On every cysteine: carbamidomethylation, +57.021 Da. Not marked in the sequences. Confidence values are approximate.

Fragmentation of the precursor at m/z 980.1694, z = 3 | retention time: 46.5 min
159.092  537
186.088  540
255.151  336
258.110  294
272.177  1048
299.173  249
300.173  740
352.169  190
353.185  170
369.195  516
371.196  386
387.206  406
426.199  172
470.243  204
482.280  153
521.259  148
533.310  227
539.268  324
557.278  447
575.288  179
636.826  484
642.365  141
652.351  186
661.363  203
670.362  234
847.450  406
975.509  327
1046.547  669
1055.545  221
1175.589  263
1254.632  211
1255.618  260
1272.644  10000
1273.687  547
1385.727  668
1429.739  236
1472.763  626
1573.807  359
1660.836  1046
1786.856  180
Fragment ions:
| m/z | ion |
|---|---|
| 186.088 | b2 |
| 299.173 | b3 |
| 1046.547 | y21-H2O(2+) |
| 1055.545 | y21(2+) |
| 1254.632 | b25(2+) |
| 1255.618 | y25-NH3(2+) |
| 1429.739 | y13 |
| 1786.856 | y18 |
What it could be: {"GQILTMANPIIGN(deam)GGAPDTTARDELGLNK": 0.50, "none of these": 0.50}
Neutral mass: 2937.486 Da

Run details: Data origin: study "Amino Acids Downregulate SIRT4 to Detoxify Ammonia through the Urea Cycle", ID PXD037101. The sample analysed here came from Mus musculus. Sample conditions: material: liver; extract: carbamyl-lysine peptide immunoenrichment. The protein sample was treated with trypsin for digestion. Which instrument and fragmentation? Orbitrap Fusion Lumos and HCD.